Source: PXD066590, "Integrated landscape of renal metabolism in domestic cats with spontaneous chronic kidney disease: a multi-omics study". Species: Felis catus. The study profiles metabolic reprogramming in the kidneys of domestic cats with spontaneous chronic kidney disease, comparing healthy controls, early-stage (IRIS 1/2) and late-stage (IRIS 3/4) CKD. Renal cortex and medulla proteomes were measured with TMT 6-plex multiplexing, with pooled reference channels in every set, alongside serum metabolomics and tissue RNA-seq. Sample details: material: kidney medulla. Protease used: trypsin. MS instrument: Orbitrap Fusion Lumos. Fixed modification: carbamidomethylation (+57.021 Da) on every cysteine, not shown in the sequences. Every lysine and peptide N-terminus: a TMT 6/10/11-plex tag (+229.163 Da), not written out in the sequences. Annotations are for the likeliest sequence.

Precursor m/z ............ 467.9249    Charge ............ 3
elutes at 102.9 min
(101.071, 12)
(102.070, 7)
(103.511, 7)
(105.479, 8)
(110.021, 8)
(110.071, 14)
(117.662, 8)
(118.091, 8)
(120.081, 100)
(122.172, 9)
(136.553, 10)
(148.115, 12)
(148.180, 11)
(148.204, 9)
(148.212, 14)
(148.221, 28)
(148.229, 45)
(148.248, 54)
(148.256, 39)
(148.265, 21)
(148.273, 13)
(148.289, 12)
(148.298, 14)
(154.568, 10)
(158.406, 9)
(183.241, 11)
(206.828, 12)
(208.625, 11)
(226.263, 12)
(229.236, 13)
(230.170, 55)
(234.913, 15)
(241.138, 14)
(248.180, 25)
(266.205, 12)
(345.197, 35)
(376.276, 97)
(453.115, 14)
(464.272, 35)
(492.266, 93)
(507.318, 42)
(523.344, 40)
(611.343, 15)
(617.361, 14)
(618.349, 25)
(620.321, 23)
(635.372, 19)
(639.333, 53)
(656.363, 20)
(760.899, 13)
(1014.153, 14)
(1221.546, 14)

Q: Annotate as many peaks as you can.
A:
- immonium Q, 101.071
- immonium F, 120.081
- intact tag, 230.170
- b1, 345.197
- y1, 376.276
- a2, 464.272
- b2, 492.266
- y2, 507.318
- a3, 611.343
- y3-H2O, 617.361
- y3-NH3, 618.349
- y3, 635.372
- b3, 639.333

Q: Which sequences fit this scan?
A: DFFQQMK (0.99)

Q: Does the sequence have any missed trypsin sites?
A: Missed cleavages: none.

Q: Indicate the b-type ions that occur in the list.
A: b1, b2 and b3.

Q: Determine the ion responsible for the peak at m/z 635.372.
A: The ion at m/z 635.372 is y3, corresponding to the last 3 residues (QMK), charge 1+.

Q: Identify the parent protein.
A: Glyoxylate and hydroxypyruvate reductase (GRHPR, A0ABI7WNE2), residues 327 to 333.